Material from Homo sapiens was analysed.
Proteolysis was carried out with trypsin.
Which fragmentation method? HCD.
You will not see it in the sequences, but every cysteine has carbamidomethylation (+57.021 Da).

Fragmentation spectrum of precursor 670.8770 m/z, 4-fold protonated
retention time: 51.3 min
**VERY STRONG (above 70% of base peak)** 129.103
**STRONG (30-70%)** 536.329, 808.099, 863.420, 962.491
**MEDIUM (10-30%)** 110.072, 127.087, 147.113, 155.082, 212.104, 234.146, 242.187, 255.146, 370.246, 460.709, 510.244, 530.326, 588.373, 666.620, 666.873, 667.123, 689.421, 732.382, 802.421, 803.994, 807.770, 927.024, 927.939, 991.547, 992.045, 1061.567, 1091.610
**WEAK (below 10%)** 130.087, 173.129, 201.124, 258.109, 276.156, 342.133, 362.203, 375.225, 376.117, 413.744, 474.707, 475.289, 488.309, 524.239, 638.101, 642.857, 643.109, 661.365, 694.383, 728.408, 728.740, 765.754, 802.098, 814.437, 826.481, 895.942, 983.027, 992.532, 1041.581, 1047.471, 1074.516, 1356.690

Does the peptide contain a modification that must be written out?
Negative.

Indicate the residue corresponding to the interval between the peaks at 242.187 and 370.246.
Here the gap is 128.059, a match for glutamine (Q) with its residue mass of 128.059.

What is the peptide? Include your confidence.
LKQETVEMDIRIGIVEHTLLQSK [0.99]

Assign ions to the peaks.
m/z 110.07: imm(H)
m/z 129.10: y(1)-H2O
m/z 130.09: y(1)-NH3
m/z 147.11: y(1)
m/z 234.15: y(2)
m/z 242.19: b(2)
m/z 362.20: y(3)
m/z 370.25: b(3)
m/z 376.12: internal-EMD
m/z 413.74: y(7)(2+)
m/z 475.29: y(4)
m/z 536.33: y(14)(3+)
m/z 588.37: y(5)
m/z 661.37: y(17)(3+)
m/z 666.62: p-NH3(4+)
m/z 666.87: p-NH3(4+) 13C
m/z 667.12: p-NH3(4+) 13C2
m/z 689.42: y(6)
m/z 694.38: y(18)(3+)
m/z 803.99: y(14)(2+)
m/z 826.48: y(7)
m/z 927.02: y(16)(2+)
m/z 983.03: y(17)-NH3(2+)
m/z 991.55: y(17)(2+)
m/z 992.05: y(17)(2+) 13C
m/z 1074.52: b(9)
m/z 1091.61: y(19)(2+)
Probable co-eluting peptide: GPGAAYHM(ox)FVVMEDLVEK (3+, m/z 670.33): b(2) 155.08, b(3) 212.10, y(2) 276.16, y(3) 375.23, y(4) 488.31, y(6) 732.38, y(7) 863.42, y(8) 962.49, b(10) 1047.47